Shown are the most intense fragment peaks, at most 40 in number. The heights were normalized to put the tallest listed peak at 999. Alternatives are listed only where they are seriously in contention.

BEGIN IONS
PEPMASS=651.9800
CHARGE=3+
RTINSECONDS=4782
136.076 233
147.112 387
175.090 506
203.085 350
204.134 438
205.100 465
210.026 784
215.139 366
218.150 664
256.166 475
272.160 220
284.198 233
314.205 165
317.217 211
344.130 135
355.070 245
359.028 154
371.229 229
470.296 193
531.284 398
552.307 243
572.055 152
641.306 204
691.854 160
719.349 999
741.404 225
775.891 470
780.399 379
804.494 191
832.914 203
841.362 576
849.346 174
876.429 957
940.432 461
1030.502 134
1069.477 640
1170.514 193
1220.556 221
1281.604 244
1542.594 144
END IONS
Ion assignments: 147.112 is y1 +K, 218.150 is y2 +A, 1281.604 is y12, 641.306 is y12++, 719.349 is y14++ +GV, 775.891 is y15++ +L, 832.914 is y16++ +N, 876.429 is y17++ +S, 203.085 is b2 +AM, 175.090 is a2
Top hit: AMSNLGVSFGSADREVDAK, 90%
Molecular formula: C81H132N24O30S
Intensity explained: 36%
From protein: Guanine nucleotide-binding protein G(o) subunit alpha (goa-1, P51875)
Species: Caenorhabditis elegans
Neutral mass: 1952.918 Da
Order not shown by the fragments: A1-M2, G6-V7, S8-D17

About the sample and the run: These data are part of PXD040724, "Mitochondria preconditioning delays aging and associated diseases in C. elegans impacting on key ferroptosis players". The sample was taken from Caenorhabditis elegans. Sample conditions: material: whole worms; extract: tryptic digest of worm lysate. The peptides come from proteins digested with trypsin. Which instrument? Q Exactive.